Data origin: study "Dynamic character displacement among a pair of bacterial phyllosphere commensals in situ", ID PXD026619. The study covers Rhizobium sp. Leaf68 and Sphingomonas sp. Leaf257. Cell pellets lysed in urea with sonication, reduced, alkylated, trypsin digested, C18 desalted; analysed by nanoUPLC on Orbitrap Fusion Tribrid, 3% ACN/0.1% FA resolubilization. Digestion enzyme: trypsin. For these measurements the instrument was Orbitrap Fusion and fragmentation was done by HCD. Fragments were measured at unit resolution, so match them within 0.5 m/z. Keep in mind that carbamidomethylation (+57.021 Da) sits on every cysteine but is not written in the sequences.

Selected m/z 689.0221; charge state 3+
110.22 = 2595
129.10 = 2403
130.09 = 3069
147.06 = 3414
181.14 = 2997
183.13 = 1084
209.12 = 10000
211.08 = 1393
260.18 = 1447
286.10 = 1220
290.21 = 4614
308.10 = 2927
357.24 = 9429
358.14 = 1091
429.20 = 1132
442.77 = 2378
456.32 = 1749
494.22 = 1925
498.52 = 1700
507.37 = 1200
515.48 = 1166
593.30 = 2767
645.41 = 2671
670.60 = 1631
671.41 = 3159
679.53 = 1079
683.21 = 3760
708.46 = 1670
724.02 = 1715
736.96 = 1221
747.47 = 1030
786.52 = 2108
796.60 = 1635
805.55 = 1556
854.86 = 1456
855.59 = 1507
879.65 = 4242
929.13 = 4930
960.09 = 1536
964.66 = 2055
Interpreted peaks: y1 +K (147.06) | y2 +L (260.18) | y3 +P (357.24) | y4 +V (456.32) | y6 +KY (747.47) | y7^2 +H (442.77) | y8^2 +E (507.37) | y11^2 +QTD (679.53) | y12^2 +D (736.96) | y13^2 +V (786.52) | y14^2 +W (879.65) | y15^2 +V (929.13) | y16^2 +A (964.66) | b2 +HA (209.12) | b3 +V (308.10) | b4 +W (494.22) | b5 +V (593.30) | b6 +D (708.46) | b12^2 (724.02) | b13^2 +Y (805.55) | b14^2 +V (854.86) | b16^2 +PL (960.09) | y1-H2O (129.10) | y1-NH3 (130.09) | b3-H2O (290.21) | b13-H2O^2 (796.60) | a2 (181.14) | prec-H2O^3 (683.21) | y3 isotope (358.14)
Putative peptide: HAVWVDQTDEHKYVPLK
Chance of being right: 0.99
Formula: C95H141N25O27
Calculated monoisotopic mass: 2064.0429 Da
Explained intensity: 81%
Bond coverage: 14 of 16
Order not fixed by the main ion series: Q7-D9